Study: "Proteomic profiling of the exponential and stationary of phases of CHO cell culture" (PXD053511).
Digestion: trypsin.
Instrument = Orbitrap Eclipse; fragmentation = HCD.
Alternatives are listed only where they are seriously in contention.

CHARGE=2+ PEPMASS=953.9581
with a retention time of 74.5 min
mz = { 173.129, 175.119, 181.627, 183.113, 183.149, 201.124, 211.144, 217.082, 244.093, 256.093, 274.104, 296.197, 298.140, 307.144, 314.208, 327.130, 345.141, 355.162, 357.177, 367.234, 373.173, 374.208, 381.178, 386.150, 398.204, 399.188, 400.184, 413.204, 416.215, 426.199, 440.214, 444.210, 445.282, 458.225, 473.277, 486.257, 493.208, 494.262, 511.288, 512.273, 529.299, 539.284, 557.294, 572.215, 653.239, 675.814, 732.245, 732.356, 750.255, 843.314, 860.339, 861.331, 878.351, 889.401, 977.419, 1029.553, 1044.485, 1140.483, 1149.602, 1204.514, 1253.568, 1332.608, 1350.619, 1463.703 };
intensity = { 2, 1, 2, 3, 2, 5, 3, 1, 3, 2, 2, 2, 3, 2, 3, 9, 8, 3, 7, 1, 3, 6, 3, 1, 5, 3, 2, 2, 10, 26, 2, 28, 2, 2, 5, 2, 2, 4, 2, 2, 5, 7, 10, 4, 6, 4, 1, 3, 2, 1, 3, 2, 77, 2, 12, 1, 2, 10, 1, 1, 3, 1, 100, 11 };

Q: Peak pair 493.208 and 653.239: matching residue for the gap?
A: The difference is 160.031, which corresponds to cysteine (C) with carbamidomethylation, residue mass 160.031.

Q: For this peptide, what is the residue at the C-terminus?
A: Lysine, K.

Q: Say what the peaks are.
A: 173.13: internal TV-CO | 183.11: internal TV-H2O | 183.15: internal IP-CO | 201.12: internal TV | 211.14: internal IP | 217.08: internal DT | 244.09: b3 | 256.09: internal GDT-H2O | 274.10: internal GDT | 296.20: internal TVI-H2O | 307.14: y2 | 314.21: internal TVI | 327.13: b4-H2O | 345.14: b4 | 373.17: internal GDTV | 374.21: internal PLY | 386.15: internal PQC[Carbamidomethyl] | 416.22: a5 | 426.20: b5-H2O | 444.21: b5 | 473.28: internal PLYV | 493.21: y4 | 529.30: a6 | 539.28: b6-H2O | 557.29: b6 | 572.22: internal PQC[Carbamidomethyl]GE | 653.24: y5 | 675.81: y11^2 | 732.25: internal PQC[Carbamidomethyl]GEC[Carbamidomethyl] | 732.36: y12^2 | 860.34: y7-H2O | 861.33: y7-NH3 | 878.35: y7 | 977.42: y8 | 1029.55: b10 | 1140.48: y9 | 1253.57: y10 | 1332.61: y11-H2O | 1350.62: y11 | 1463.70: y12

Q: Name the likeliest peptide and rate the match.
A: {"AGDTVIPLYVPQC[Carbamidomethyl]GEC[Carbamidomethyl]K": "99%"}

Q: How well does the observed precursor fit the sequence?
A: With a calculated m/z of 953.9555, the error comes to +2.7 ppm.

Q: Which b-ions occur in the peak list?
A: b3, b4, b5, b6 and b10.